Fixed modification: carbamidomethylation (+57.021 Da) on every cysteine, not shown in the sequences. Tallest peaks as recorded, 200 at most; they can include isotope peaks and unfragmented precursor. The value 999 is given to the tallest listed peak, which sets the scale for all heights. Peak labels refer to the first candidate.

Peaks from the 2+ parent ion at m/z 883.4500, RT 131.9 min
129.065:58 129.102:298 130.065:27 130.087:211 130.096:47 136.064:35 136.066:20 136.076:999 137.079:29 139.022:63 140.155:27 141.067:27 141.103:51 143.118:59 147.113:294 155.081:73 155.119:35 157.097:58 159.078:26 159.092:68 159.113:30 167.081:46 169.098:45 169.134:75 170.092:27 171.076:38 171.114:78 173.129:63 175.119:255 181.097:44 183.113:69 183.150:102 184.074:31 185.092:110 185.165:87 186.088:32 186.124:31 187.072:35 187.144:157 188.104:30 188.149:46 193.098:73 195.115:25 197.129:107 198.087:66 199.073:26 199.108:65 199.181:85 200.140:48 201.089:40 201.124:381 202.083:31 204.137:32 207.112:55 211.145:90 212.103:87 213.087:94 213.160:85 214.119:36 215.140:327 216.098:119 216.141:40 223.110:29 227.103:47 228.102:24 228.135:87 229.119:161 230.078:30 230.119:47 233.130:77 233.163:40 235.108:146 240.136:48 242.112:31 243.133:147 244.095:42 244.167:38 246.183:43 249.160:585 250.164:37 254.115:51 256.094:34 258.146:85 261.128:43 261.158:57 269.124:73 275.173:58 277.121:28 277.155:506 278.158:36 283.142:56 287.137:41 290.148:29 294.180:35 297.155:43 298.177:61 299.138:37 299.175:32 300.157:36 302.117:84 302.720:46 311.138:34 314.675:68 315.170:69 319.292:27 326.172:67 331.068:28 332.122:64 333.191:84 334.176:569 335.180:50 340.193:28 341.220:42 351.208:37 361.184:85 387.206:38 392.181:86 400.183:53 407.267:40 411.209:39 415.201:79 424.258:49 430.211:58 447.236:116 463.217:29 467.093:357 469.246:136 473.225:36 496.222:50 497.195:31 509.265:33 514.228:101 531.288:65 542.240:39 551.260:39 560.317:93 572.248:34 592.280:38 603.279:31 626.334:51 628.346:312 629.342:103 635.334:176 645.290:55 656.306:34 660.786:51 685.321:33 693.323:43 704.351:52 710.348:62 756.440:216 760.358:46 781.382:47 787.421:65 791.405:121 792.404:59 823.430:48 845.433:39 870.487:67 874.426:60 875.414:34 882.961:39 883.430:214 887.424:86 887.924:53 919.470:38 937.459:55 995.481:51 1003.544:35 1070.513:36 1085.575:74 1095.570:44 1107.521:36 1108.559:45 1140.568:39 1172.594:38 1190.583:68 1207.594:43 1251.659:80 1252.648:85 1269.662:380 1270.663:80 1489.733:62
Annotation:
136.076: imm. Y
249.160: a2
334.176: b3
277.155: b2
1269.662: y11
129.102: y1-H2O
147.113: y1
756.440: y6
130.087: y1-NH3
635.334: y11++
447.236: y3
514.228: PSSQN internal
560.317: y4
333.191: y2
1270.663: y11 iso1
1251.659: y11-H2O
1085.575: y9
159.092: imm. W
870.487: y7
1489.733: y13
430.211: y3-NH3
400.183: PSSQ internal
626.334: y11-H2O++
335.180: b3 iso1
424.258: NPVL internal
250.164: a2 iso1
1107.521: b10
278.158: b2 iso1
137.079: imm. Y iso1
Interpretation: YLGYPSSQNPVLNWK
Confidence in the match: 0.99
Matched intensity: 36%; Protein match: alpha-glucosidase (atgp-1, Q9XVU3); Protein positions: 240-254; Taxon: Caenorhabditis elegans; Measured neutral mass: 1764.885 Da

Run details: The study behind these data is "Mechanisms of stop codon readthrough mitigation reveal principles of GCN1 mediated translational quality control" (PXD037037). Species listed for the study: Caenorhabditis elegans and Homo sapiens. Peptides were generated by digestion with trypsin. Which instrument and fragmentation? Q Exactive HF and HCD.